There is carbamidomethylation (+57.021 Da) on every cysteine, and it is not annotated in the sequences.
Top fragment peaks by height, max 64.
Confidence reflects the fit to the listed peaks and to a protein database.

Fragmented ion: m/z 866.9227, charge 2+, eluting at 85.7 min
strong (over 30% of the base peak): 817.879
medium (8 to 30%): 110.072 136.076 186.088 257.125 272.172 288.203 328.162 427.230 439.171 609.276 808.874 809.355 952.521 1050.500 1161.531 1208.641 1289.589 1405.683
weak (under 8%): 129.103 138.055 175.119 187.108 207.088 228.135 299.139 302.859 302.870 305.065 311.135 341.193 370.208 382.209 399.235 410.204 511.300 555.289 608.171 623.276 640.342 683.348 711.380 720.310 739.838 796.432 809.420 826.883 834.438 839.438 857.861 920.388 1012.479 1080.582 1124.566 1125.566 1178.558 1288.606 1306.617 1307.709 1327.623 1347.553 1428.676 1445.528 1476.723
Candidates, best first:
1. GQAAVQQLQAEGLS(ph)PR: 99%
PTMs: phosphorylation on S14
Calculated mass: 1731.8305 Da
Precursor error: +0.2 ppm
Intensity explained: 55%
Backbone bonds with an ion: 12 of 15
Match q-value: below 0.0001
Observed mass: 1731.831 Da
Fragment ions: 175.12 (y(1)) | 272.17 (y(2)) | 439.17 (y(3)) | 609.28 (y(5)) | 809.36 (y(7)) | 1050.50 (y(9)) | 1178.56 (y(10)) | 1306.62 (y(11)) | 1405.68 (y(12)) | 1476.72 (y(13)) | 186.09 (b(2)) | 257.13 (b(3)) | 328.16 (b(4)) | 427.23 (b(5)) | 555.29 (b(6)) | 683.35 (b(7)) | 796.43 (b(8)) | 1124.57 (b(11)) | 341.19 (y(3)-H3PO4) | 511.30 (y(5)-H3PO4) | 640.34 (y(6)-H3PO4) | 720.31 (y(6)-H2O) | 711.38 (y(7)-H3PO4) | 839.44 (y(8)-H3PO4) | 920.39 (y(8)-NH3) | 952.52 (y(9)-H3PO4) | 1080.58 (y(10)-H3PO4) | 1161.53 (y(10)-NH3) | 1208.64 (y(11)-H3PO4) | 1288.61 (y(11)-H2O) | 1289.59 (y(11)-NH3) | 1307.71 (y(12)-H3PO4) | 311.14 (b(4)-NH3) | 410.20 (b(5)-NH3) | 399.24 (a(5)) | 228.14 (int VQ) | 370.21 (int QQL) | 1125.57 (b(11) 13C)

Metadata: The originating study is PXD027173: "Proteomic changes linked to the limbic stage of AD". The biological source of the sample is Homo sapiens. Conditions of this sample: material: brain tissue, entorhinal cortex; clinical group: Alzheimer's disease (Braak stage III-IV); extract: Fe(III)-IMAC phosphopeptide enrichment. The digesting enzyme was trypsin. The mass spectrometer used was Q Exactive HF, with HCD as the fragmentation method.